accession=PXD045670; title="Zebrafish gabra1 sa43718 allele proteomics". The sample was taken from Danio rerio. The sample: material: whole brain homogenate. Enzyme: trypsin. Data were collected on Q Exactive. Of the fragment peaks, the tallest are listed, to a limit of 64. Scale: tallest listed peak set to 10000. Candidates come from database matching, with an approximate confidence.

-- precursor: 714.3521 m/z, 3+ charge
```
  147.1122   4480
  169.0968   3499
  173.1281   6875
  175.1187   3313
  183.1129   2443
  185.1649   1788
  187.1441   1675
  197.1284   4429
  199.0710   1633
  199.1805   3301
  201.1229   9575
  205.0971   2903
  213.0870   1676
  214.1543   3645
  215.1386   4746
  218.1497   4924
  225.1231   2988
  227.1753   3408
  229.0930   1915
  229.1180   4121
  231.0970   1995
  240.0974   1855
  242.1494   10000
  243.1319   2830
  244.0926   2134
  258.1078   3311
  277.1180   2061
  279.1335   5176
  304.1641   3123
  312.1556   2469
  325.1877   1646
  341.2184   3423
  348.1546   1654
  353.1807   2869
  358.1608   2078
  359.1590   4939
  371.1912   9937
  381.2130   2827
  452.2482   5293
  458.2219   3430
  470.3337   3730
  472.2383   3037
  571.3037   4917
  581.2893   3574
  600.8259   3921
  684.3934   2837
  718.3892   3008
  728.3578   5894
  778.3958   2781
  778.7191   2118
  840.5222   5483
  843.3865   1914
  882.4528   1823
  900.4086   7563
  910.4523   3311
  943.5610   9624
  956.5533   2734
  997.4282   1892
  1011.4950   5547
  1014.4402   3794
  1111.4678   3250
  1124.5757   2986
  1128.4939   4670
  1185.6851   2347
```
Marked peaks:
- y1 +K, 147.1122
- y2 +A, 218.1497
- y3 +Y, 381.2130
- y4 +A, 452.2482
- y5 +E, 581.2893
- y6 +F, 728.3578
- y7 +D, 843.3865
- y8 +G, 900.4086
- y9 +N, 1014.4402
- y10 +N, 1128.4939
- b2 +VT, 201.1229
- b4 +EQ, 458.2219
- b5 +L, 571.3037
- b6 +I, 684.3934
- y9-NH3, 997.4282
- y10-NH3, 1111.4678
- b2-H2O, 183.1129
- b3-H2O, 312.1556
- b8-H2O, 882.4528
- a2, 173.1281
- int FEA, 348.1546
- int EQL-H2O, 353.1807
- int EQL, 371.1912
- int TEQL, 472.2383
Top candidate: VTEQLIESINNGDFEAYAK
Probability correct: 99%
Elemental formula: C94H145N23O34
Precursor mass error: +1.0 ppm
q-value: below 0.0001
Protein match: Calcium/calmodulin-dependent protein kinase type II delta 2 chain (camk2d2, Q6DGS3)
Location: 429-447
Protein's organism: Danio rerio
Residues whose order the peaks leave open: V1-T2, E3-Q4, E7-I9